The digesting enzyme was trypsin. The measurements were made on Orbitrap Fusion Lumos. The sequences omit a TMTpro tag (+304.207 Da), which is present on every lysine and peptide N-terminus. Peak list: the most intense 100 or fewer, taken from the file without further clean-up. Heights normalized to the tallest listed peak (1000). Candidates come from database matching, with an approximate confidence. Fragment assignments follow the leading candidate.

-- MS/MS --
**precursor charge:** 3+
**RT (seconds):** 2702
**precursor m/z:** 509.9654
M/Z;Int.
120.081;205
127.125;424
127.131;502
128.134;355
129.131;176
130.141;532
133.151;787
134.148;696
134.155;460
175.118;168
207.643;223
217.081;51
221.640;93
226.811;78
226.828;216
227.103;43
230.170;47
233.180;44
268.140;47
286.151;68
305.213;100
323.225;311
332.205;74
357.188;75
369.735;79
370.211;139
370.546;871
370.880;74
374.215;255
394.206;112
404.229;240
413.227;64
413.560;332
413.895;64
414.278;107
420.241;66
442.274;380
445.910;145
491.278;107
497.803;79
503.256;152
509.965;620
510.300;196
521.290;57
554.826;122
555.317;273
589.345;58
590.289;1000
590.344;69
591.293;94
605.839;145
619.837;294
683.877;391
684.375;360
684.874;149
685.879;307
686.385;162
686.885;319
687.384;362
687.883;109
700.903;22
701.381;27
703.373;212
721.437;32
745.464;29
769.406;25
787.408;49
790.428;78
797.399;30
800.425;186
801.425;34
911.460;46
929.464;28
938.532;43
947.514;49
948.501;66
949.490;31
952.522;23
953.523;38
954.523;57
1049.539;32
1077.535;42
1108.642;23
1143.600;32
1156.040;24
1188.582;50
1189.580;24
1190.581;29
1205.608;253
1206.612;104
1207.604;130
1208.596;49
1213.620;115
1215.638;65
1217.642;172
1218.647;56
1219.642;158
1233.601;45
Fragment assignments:
133.15,reporter
134.15,reporter
509.97,p^3+
130.14,reporter
127.13,reporter
134.16,reporter
127.13,reporter
128.13,reporter
510.30,p^3+ iso1
129.13,reporter
175.12,y1
554.83,y7^2+
491.28,b2
305.21,whole tag
369.74,y3^2+
790.43,b5
590.34,b3
420.24,b1
938.53,y5
721.44,y3-NH3
1108.64,y7
Ranked matches:
1. DAVAEMKR [90%]
Bonds covered: 5 of 7
Measured neutral mass: 1526.874 Da